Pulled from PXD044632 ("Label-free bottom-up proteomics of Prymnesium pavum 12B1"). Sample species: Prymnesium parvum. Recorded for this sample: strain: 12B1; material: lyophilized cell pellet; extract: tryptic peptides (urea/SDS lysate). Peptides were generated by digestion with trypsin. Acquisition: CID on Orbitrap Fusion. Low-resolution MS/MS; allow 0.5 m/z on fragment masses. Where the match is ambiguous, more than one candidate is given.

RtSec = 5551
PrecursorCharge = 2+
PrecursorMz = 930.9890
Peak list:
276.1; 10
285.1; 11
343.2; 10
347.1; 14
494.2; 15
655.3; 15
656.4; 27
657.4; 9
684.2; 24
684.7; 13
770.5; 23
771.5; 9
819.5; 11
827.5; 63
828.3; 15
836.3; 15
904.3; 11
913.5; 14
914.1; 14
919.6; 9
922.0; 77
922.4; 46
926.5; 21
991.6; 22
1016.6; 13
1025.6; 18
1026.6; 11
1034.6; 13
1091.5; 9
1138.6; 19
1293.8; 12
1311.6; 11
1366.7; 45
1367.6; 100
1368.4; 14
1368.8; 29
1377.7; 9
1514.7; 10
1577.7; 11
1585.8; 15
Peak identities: 656.4 [y6]; 770.5 [y7 +N]; 827.5 [y8 +G]; 926.5 [y9 +V]; 1025.6 [y10 +V]; 1138.6 [y11 +L]; 1585.8 [y16]; 276.1 [b2 +QF]; 836.3 [b8]; 1034.6 [b10 +VV]; 1091.5 [b11 +G]; 819.5 [b8-NH3]; 1016.6 [b10-H2O]; 922.0 [p-H2O++]; 657.4 [y6 13C]; 771.5 [y7 13C]; 1026.6 [y10 13C]
Best candidate: QFSSSSVLVVGNPEAALR
How sure: high, 90%
Chemical formula: C81H133N23O27 | Theoretical neutral mass: 1859.9741 Da | Precursor mass error: -5.7 ppm | Intensity explained: 43% | Protein: CHAT domain-containing protein (AB1Y20_005599, A0AB34J4N6) | Residues: 693-710 | Precursor neutral mass: 1859.963 Da